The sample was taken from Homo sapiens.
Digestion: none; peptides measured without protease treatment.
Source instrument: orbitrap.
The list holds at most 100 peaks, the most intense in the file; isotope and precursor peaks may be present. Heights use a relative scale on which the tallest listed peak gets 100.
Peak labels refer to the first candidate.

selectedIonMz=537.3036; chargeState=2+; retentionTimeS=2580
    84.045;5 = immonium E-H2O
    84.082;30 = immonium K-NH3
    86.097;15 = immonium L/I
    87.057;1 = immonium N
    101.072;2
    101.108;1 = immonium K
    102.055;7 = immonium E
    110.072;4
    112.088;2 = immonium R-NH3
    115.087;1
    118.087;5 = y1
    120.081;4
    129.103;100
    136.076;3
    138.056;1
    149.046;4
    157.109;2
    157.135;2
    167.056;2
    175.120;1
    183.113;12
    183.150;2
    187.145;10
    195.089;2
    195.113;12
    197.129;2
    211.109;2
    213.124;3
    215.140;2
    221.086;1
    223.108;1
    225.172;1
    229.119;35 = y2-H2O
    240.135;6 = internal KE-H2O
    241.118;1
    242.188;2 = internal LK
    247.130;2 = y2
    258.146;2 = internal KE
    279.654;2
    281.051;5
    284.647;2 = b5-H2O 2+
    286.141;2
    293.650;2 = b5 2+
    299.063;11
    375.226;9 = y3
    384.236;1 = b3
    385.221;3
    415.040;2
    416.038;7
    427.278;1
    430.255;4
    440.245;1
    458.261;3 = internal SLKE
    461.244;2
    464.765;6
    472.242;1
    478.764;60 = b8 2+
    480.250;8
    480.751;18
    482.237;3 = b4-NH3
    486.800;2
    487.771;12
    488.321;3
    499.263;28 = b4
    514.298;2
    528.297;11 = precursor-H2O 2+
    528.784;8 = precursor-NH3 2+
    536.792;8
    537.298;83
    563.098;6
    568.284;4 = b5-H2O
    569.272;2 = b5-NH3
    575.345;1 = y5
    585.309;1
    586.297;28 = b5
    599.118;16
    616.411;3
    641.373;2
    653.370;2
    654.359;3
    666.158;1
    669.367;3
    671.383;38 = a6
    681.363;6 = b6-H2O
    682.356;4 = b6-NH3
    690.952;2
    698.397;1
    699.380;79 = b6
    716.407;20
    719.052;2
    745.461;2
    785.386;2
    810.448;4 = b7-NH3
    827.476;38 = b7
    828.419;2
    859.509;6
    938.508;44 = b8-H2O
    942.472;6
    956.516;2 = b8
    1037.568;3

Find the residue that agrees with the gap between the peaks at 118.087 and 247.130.
The peaks are 129.043 apart, matching glutamate (E) with residue mass 129.043.

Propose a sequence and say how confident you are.
RLNDSLKEV
Confidence: almost certain
Also possible: none

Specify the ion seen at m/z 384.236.
m/z 384.236 is b3: the first 3 residues (RLN), charge 1+.

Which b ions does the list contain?
b3, b4, b5, b6, b7 and b8.

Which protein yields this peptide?
Serine-protein kinase ATM (ATM, Q13315), residues 270 to 278.